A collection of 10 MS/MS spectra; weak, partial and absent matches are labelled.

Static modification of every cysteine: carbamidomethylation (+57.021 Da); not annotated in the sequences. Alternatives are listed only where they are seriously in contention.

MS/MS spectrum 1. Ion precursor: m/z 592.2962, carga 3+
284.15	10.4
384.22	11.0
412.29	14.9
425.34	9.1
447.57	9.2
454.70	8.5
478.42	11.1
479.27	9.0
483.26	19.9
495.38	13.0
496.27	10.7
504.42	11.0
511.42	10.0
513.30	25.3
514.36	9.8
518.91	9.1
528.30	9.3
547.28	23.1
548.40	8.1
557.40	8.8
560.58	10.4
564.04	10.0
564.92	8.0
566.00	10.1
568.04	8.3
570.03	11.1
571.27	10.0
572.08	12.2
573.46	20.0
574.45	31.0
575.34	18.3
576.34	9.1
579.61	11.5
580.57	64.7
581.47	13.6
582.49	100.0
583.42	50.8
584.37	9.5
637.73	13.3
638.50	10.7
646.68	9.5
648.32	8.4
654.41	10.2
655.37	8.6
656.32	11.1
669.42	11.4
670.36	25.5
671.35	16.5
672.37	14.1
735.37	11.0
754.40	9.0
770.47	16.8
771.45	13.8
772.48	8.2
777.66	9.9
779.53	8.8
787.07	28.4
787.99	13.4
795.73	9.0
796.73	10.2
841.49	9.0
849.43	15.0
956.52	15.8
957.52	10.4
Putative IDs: no peptide assigned
Precursor neutral mass: 1773.867 Da

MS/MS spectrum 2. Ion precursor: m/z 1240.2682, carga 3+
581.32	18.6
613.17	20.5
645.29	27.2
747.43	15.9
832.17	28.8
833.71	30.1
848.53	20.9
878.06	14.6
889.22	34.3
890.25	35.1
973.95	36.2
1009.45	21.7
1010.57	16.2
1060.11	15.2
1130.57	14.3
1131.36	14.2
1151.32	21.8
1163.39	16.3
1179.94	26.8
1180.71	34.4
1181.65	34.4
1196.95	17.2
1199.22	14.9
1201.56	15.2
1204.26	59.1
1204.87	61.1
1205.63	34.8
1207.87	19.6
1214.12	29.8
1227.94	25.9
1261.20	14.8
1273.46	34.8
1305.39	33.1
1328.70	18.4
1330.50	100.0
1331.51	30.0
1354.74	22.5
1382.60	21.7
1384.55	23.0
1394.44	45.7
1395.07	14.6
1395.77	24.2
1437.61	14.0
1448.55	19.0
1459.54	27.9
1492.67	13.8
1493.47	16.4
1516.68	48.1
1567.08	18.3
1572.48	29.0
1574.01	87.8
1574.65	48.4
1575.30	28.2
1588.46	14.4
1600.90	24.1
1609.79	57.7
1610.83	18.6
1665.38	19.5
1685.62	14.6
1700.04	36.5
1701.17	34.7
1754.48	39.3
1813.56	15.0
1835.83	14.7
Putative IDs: no confident match
Precursor neutral mass: 3717.783 Da

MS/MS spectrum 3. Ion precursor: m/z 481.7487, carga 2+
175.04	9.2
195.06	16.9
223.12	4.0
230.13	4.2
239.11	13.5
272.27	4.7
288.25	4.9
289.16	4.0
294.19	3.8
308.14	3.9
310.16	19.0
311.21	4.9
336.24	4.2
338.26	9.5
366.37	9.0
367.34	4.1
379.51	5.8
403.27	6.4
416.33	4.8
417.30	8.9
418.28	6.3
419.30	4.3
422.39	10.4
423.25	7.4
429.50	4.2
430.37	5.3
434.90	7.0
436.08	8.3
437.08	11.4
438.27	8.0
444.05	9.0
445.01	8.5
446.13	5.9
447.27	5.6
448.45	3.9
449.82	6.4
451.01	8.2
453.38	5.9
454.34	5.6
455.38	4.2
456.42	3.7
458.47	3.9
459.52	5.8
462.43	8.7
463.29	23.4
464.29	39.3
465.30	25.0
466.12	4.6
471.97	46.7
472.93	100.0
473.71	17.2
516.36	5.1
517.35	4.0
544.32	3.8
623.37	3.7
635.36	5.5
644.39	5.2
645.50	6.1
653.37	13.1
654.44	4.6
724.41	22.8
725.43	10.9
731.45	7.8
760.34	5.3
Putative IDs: unassigned
Precursor neutral mass: 961.483 Da

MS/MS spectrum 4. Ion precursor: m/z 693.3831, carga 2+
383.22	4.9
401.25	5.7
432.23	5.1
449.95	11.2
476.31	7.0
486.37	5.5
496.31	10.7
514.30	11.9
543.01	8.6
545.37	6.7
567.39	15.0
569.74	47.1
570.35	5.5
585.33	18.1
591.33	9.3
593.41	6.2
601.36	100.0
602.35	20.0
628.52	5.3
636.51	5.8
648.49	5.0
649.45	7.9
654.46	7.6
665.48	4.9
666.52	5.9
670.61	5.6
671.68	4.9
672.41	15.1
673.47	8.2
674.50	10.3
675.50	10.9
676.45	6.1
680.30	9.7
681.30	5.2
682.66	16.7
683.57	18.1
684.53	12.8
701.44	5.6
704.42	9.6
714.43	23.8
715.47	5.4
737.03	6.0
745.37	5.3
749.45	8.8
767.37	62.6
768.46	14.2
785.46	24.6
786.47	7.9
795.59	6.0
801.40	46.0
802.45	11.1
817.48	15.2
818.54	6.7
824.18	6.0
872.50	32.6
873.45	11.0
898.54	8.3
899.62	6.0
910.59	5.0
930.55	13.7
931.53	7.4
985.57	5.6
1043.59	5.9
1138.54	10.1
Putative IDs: {"SIEALASLPESLR": "98%"}
Precursor neutral mass: 1384.752 Da
Ion assignments:
383.22 → b4-H2O
401.25 → b4
496.31 → b5-H2O
514.30 → b5
567.39 → b6-H2O
585.33 → b6
593.41 → y11++
601.36 → y5
602.35 → y5 isotope
654.46 → b7-H2O
672.41 → b7
673.47 → b7 isotope
714.43 → y6
715.47 → y6 isotope
767.37 → b8-H2O
768.46 → b8-H2O isotope
785.46 → b8
786.47 → b8 isotope
801.40 → y7
802.45 → y7 isotope
872.50 → y8
873.45 → y8 isotope
985.57 → y9

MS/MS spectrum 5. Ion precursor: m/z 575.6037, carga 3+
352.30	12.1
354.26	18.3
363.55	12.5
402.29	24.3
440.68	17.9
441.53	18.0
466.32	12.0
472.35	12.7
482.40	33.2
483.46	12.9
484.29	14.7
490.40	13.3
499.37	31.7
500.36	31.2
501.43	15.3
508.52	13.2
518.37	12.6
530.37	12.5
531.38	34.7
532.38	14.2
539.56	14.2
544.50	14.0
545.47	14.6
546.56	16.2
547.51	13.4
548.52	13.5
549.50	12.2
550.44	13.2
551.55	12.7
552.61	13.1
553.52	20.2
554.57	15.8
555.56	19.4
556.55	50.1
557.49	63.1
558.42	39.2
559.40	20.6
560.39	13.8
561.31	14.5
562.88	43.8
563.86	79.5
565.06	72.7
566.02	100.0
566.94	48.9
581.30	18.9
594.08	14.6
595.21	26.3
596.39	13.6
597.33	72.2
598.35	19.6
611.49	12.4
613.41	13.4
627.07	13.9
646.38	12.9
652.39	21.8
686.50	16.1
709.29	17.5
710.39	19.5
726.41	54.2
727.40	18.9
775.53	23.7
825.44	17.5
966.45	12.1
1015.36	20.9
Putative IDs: not identified
Precursor neutral mass: 1723.789 Da

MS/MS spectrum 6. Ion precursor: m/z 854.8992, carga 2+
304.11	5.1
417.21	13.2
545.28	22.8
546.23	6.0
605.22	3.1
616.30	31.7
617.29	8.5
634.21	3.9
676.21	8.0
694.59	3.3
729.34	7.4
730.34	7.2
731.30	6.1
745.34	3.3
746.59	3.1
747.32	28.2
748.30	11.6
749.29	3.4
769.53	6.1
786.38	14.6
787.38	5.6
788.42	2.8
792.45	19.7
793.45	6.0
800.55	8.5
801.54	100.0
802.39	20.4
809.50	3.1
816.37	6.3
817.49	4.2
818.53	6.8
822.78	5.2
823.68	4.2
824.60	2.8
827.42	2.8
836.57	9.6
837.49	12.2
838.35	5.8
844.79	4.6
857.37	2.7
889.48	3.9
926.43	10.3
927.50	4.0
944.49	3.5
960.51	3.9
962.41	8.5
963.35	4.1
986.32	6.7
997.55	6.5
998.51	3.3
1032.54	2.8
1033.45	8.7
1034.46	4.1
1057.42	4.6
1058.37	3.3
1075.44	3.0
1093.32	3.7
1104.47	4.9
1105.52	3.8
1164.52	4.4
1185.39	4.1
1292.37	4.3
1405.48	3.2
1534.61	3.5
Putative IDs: not identified
Precursor neutral mass: 1707.784 Da

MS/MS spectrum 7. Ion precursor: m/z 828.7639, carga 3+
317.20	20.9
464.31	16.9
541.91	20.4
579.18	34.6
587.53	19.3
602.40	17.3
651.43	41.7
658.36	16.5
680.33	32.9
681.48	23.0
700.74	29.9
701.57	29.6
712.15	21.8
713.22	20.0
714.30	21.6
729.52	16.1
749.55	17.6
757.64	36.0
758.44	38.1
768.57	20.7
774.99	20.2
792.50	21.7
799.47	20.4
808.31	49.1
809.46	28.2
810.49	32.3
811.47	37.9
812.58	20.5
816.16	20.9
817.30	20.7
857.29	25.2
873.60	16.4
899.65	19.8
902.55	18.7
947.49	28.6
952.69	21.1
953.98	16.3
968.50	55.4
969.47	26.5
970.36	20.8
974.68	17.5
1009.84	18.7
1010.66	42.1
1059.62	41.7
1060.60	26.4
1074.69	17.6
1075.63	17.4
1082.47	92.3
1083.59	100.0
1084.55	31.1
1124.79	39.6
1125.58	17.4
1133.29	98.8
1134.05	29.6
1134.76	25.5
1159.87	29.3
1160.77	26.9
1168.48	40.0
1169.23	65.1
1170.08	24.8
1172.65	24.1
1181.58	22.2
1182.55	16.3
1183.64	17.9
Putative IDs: unassigned
Precursor neutral mass: 2483.270 Da

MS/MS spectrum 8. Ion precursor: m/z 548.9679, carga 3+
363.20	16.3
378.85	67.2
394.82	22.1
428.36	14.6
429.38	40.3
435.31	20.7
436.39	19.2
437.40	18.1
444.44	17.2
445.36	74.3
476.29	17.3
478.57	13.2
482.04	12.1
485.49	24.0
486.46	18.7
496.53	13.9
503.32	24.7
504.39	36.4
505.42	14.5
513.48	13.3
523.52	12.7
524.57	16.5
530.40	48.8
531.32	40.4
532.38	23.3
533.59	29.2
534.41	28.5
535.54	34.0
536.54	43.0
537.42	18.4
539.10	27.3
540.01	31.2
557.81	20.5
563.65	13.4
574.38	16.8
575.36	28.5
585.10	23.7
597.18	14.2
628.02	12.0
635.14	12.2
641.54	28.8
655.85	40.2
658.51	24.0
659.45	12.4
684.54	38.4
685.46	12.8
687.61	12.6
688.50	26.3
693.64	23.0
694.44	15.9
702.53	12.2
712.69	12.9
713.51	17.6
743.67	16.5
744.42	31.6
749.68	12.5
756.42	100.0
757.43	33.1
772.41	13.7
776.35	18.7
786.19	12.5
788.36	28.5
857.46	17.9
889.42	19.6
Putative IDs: {"IYQGVNPGGALVLSEK": "70%"}
Precursor neutral mass: 1643.882 Da
Ion assignments:
363.20 → y3
476.29 → y4
535.54 → b11++
575.36 → y5
688.50 → y6
772.41 → b7

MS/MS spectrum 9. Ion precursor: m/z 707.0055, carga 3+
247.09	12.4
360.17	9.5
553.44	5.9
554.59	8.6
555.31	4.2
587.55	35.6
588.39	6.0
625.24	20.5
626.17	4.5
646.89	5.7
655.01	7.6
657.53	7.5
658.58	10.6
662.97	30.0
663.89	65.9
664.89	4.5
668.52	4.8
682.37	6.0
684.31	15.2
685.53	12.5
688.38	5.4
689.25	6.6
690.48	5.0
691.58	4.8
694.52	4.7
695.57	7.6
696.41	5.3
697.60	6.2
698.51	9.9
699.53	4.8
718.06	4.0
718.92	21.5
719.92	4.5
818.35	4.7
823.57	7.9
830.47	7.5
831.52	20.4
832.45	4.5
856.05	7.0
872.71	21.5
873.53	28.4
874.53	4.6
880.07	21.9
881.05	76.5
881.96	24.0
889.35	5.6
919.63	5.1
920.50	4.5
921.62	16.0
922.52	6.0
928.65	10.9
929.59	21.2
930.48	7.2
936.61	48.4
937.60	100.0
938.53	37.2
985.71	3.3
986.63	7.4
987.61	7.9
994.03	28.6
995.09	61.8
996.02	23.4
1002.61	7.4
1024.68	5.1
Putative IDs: unknown
Precursor neutral mass: 2117.995 Da

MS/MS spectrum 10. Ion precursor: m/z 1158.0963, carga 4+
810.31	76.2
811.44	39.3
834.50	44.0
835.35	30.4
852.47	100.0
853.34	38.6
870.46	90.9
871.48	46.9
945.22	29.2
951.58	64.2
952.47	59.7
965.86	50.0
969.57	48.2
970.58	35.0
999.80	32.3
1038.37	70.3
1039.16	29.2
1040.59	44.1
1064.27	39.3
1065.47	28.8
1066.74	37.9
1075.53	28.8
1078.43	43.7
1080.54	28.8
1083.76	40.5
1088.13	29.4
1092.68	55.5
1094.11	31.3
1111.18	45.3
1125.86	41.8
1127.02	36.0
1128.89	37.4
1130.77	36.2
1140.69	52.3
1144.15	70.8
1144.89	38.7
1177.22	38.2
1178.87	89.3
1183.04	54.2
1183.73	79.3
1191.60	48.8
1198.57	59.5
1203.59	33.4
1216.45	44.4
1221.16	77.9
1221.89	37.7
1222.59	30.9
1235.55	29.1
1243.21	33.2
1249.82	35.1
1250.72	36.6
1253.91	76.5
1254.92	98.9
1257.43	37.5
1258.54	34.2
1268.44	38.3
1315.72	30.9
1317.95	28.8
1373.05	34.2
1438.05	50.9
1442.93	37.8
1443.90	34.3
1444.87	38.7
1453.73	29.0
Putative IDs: no reliable match
Precursor neutral mass: 4628.356 Da

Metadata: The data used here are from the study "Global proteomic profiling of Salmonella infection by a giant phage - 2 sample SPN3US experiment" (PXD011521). The sample was digested using trypsin. Source instrument: LTQ Orbitrap Velos. Fragments were measured at unit resolution, so match them within 0.5 m/z.